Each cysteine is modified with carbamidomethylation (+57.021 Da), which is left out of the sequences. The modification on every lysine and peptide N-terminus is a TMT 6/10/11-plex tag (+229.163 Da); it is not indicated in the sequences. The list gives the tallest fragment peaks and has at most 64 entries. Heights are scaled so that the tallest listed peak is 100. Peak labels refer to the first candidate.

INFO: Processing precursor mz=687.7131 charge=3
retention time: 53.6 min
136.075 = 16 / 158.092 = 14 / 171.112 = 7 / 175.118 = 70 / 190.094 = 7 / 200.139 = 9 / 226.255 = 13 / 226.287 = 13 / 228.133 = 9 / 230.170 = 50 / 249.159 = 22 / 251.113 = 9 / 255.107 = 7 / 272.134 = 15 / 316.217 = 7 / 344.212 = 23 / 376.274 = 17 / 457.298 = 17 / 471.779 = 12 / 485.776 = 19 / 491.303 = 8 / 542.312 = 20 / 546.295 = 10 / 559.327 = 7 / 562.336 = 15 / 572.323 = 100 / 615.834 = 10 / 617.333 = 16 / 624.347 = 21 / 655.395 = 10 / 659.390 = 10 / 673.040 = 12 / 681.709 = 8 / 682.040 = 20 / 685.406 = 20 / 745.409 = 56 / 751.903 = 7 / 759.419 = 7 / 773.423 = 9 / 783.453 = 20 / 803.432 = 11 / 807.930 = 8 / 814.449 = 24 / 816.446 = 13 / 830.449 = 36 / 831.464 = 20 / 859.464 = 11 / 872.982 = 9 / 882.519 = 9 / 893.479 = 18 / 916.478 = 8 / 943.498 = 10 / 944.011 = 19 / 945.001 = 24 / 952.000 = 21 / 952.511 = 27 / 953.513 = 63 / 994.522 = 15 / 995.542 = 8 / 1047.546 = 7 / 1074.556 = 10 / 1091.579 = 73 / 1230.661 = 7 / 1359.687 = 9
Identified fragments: 136.075 is immonium Y | 200.139 is internal NL-CO | 228.133 is internal NL | 230.170 is cleaved tag | 316.217 is a1 | 344.212 is b1 | 457.298 is b2 | 485.776 is b6++ | 546.295 is y9++ | 572.323 is b3 | 615.834 is y10-NH3++ | 624.347 is y10++ | 681.709 is prec-H2O+++ | 682.040 is prec-NH3+++ | 685.406 is b4 | 745.409 is y12++ | 814.449 is b5 | 830.449 is b12++ | 859.464 is y14++ | 893.479 is y7 | 953.513 is b6-NH3 | 994.522 is y8 | 1074.556 is y9-NH3 | 1091.579 is y9 | 1230.661 is y10-NH3 | 1359.687 is y11-NH3
Top candidate: NLDIERPTYTNLNRL - 0.99
Modifications: only the fixed ones; Monoisotopic mass: 2060.1217 Da; Error: -2.1 ppm; Explained intensity: 55%; Bonds covered: 9 of 14; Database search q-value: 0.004; Peptide ends: one end was not made by the enzyme; Order not shown by the fragments: Y9-L12, N13-L15

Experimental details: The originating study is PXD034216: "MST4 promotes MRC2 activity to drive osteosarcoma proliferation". Organism: Homo sapiens. Sample conditions: strain: SaOS-2; material: osteosarcoma cells; tmt mix: MST4 overexpression and empty vector control, three replicates each. The proteins had been digested by trypsin. The instrument was Orbitrap Fusion, and the fragmentation method was HCD.